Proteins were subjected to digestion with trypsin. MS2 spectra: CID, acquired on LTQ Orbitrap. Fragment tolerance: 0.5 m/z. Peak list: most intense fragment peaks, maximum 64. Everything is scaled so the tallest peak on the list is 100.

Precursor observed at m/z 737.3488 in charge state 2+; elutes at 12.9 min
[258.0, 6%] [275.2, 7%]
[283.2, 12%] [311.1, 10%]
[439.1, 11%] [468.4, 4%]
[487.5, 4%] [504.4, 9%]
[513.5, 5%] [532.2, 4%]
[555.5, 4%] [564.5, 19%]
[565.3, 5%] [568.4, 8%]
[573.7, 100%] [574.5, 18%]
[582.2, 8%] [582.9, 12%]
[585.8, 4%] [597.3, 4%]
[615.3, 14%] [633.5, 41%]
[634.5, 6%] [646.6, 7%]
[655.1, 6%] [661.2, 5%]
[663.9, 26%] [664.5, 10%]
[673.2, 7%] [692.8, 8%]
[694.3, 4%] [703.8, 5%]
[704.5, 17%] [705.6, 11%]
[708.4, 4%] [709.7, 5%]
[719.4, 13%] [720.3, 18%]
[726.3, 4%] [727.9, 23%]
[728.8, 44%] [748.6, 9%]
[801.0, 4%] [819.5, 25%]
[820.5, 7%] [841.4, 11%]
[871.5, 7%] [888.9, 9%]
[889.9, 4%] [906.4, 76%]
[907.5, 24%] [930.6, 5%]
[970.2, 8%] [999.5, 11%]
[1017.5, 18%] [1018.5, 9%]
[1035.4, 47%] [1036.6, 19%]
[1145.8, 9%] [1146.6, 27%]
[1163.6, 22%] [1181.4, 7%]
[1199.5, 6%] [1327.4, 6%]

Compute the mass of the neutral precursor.
A neutral mass of 1472.683 Da follows from (m/z − 1.00728) × 2.

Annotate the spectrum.
258.0 y2-NH3; 275.2 y2; 283.2 a2; 311.1 b2; 439.1 b3; 504.4 y4; 568.4 b4; 582.2 y10 2+; 615.3 y5-H2O; 633.5 y5; 634.5 y5 isotope; 663.9 y11 2+; 708.4 b6-H2O; 726.3 b6; 728.8 precursor-H2O 2+; 819.5 y7; 820.5 y7 isotope; 841.4 b7; 906.4 y8; 907.5 y8 isotope; 970.2 b8; 1017.5 y9-H2O; 1018.5 y9-H2O isotope; 1035.4 y9; 1036.6 y9 isotope; 1146.6 y10-NH3; 1163.6 y10; 1181.4 b10-H2O; 1199.5 b10

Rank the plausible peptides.
FYQESADEQTKK, probability 0.99

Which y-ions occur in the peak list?
y2, y4, y5, y7, y8, y9, y10 and y11.

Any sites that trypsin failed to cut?
Missed cleavage count: 1; located after K11.